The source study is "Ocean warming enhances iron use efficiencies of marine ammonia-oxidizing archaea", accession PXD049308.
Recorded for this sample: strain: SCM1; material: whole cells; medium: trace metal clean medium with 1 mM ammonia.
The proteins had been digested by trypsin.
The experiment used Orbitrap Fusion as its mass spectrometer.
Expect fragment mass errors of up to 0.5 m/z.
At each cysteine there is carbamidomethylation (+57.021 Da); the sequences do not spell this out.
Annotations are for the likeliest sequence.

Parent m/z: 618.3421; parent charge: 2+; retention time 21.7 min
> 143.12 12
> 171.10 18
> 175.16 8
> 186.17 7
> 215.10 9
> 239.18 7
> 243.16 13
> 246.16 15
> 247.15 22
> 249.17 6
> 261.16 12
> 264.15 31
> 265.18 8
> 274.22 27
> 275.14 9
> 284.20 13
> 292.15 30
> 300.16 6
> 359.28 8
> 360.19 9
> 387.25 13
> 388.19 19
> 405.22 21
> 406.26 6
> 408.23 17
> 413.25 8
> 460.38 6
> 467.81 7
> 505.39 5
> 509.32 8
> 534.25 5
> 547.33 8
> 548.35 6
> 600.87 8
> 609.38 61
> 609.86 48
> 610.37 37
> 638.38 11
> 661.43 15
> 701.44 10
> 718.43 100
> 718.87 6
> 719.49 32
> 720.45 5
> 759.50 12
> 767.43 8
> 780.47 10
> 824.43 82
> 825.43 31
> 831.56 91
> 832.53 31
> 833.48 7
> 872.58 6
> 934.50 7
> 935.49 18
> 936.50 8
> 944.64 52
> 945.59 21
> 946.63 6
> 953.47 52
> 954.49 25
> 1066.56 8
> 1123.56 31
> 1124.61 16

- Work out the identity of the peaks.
  175.16 -> y_1, 359.28 -> y_3, 460.38 -> y_4, 661.43 -> y_6, 718.43 -> y_7, 360.19 -> y_7^2, 831.56 -> y_8, 944.64 -> y_9, 292.15 -> b_2, 405.22 -> b_3, 701.44 -> y_7-NH3, 387.25 -> b_3-H2O, 388.19 -> b_3-NH3, 759.50 -> b_7-NH3, 264.15 -> a_2, 274.22 -> b_2-H2O or y_5^2, 609.38 -> parent-H2O^2, 406.26 -> b_3 M+1, 832.53 -> y_8 M+1, 945.59 -> y_9 M+1

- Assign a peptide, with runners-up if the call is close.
  QYILGNSTALR (confidence 99%)

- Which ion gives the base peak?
  Ion y_7 is the peak at m/z 718.43: the last 7 residues (GNSTALR), charge 1+.

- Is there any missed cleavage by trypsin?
  No.

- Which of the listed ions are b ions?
  b2 and b3.